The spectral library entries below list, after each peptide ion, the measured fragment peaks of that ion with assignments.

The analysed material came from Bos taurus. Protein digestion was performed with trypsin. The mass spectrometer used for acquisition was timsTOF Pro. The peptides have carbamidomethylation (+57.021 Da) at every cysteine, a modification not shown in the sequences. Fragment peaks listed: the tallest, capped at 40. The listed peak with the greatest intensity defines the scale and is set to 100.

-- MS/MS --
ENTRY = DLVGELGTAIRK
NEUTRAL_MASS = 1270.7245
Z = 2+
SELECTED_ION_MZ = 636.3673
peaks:
- 229.113  4 "b2"
- 258.141  4
- 271.841  5
- 286.136  8 "int VGE"
- 286.144  5
- 310.166  8
- 328.187  5 "b3"
- 383.186  5
- 401.164  6
- 415.151  4
- 472.776  7 "y9++"
- 473.275  11
- 477.642  4
- 493.801  5
- 499.295  5
- 508.654  5
- 508.734  7
- 514.248  21 "b5"
- 522.307  18 "y10++"
- 528.823  4
- 531.752  4
- 561.832  4
- 578.849  11 "y11++"
- 588.386  10 "y5"
- 593.833  6
- 599.337  4
- 615.842  5
- 622.324  4
- 627.365  4 "precursor-H2O++"
- 627.858  9 "precursor-NH3++"
- 631.395  8
- 645.397  40 "y6"
- 655.378  4
- 758.478  50 "y7"
- 798.447  7
- 816.453  14
- 887.524  16 "y8"
- 944.547  100 "y9"
- 1043.613  23 "y10"
- 1271.726  57 "precursor"
Probability: 99%

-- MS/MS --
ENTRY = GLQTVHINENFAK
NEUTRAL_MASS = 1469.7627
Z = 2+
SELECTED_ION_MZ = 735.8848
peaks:
- 299.167  6 "b3"
- 330.139  6
- 338.179  3 "int TVH"
- 382.854  5
- 400.212  7 "b4"
- 445.182  4
- 448.229  5
- 449.690  6
- 486.749  5 "y8++"
- 501.279  3
- 545.749  3
- 608.269  3
- 608.345  6 "a6"
- 608.882  4
- 613.801  3
- 623.257  3
- 636.348  6 "b6"
- 642.317  7 "y11-NH3++"
- 661.304  3
- 662.355  3
- 687.324  4
- 695.343  4
- 713.377  4
- 722.334  7 "y6"
- 727.349  4
- 727.378  3 "precursor-NH3++"
- 749.423  5 "b7"
- 799.408  6
- 808.378  4
- 826.382  5
- 835.413  8 "y7"
- 836.428  6
- 926.411  5
- 971.460  3
- 972.480  32 "y8"
- 1071.549  17 "y9"
- 1155.567  3 "y10-NH3"
- 1260.597  3
- 1413.731  11 "y12"
- 1470.762  100 "precursor"
Probability: 99%

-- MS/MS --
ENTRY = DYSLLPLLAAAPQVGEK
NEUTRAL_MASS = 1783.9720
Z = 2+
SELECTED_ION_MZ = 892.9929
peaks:
- 348.116  30 "b3-H2O"
- 359.169  9
- 366.125  20 "b3"
- 387.165  18
- 429.229  13
- 455.163  6
- 461.200  38 "b4-H2O"
- 479.210  52 "b4"
- 499.260  8
- 500.247  9
- 501.251  11
- 517.273  26
- 560.311  7 "y5"
- 564.296  10 "a5"
- 571.278  19
- 573.293  8
- 592.293  38 "b5"
- 597.341  12 "y12++"
- 597.848  18
- 626.253  28
- 654.884  7
- 657.349  39 "y6"
- 728.393  14 "y7"
- 729.385  10
- 799.427  23 "y8"
- 802.432  10 "b7"
- 870.460  45 "y9"
- 883.894  19
- 983.543  12 "y10"
- 984.548  15
- 986.556  8 "b9"
- 1030.446  9
- 1031.438  10
- 1032.443  19
- 1193.680  100 "y12"
- 1195.508  26
- 1265.537  50
- 1380.634  9
- 1764.796  100
- 1782.800  42
Probability: 99%

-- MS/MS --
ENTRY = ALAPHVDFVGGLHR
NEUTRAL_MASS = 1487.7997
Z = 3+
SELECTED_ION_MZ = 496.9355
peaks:
- 295.148  7 "y2-NH3"
- 329.637  4
- 330.632  3
- 352.161  6 "int HVD"
- 365.183  4
- 368.798  17
- 388.185  3
- 405.218  3 "int APHV"
- 414.760  5
- 442.798  100
- 449.212  11 "int PHVD"
- 483.283  3
- 499.225  4 "int HVDF"
- 521.245  3
- 522.269  5 "y5-NH3"
- 539.299  62 "y5"
- 551.260  5
- 596.279  8 "int PHVDF"
- 617.328  8 "y11++"
- 617.822  12
- 638.364  14 "y6"
- 652.836  8 "y12++"
- 664.326  4
- 666.276  14
- 667.318  4
- 668.317  7
- 678.395  5
- 704.368  10 "b7"
- 753.415  3
- 765.345  7
- 766.355  9
- 785.435  20 "y7"
- 823.443  7 "a8"
- 851.435  8 "b8"
- 879.438  3
- 892.446  4
- 900.463  25 "y8"
- 979.528  7
- 999.531  8 "y9"
- 1136.583  20 "y10"
Probability: 99%